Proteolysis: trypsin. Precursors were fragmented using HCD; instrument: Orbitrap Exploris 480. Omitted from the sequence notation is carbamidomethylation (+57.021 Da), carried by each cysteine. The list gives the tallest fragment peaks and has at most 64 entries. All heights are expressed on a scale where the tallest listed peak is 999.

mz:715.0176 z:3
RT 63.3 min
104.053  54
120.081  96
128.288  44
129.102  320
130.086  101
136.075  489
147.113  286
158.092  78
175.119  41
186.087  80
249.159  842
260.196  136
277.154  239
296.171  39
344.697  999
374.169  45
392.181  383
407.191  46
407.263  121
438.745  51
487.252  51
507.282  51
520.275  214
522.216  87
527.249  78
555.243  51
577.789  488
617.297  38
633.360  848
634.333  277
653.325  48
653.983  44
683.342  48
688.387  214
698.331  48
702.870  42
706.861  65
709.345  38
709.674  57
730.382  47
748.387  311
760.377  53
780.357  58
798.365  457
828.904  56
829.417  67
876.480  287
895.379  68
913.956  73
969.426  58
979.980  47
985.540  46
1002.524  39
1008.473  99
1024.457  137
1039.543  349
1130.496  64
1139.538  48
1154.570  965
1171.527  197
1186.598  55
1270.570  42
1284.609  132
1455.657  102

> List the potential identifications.
NAMGLHDVYEPLDPPYRR
Match probability: 0.99
Other possibilities: none found

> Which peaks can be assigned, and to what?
{"344.70": "y(5)^2", "136.08": "immonium Y", "688.39": "y(5)", "520.28": "internal PLDPP", "1455.66": "b(13)", "186.09": "b(2)", "158.09": "a(2)", "913.96": "y(15)^2", "1130.50": "b(10)", "709.67": "parent-NH3^3+i", "828.90": "y(13)^2", "104.05": "immonium M", "760.38": "y(12)^2", "507.28": "y(8)^2", "653.33": "y(10)^2", "702.87": "y(11)^2", "175.12": "y(1)", "296.17": "y(4)^2", "709.35": "parent-NH3^3"}
Looks chimeric with: YIDYKDPEFLK (2+, m/z 715.86): y(1) 147.11, y(2) 260.20, b(2) 277.15, b(3) 392.18, y(3) 407.26, b(4) 555.24, y(5) 633.36, b(5) 683.34, y(6) 748.39, b(6) 798.37, y(7) 876.48, b(8) 1024.46, y(8) 1039.54, y(9) 1154.57, b(9) 1171.53, b(10) 1284.61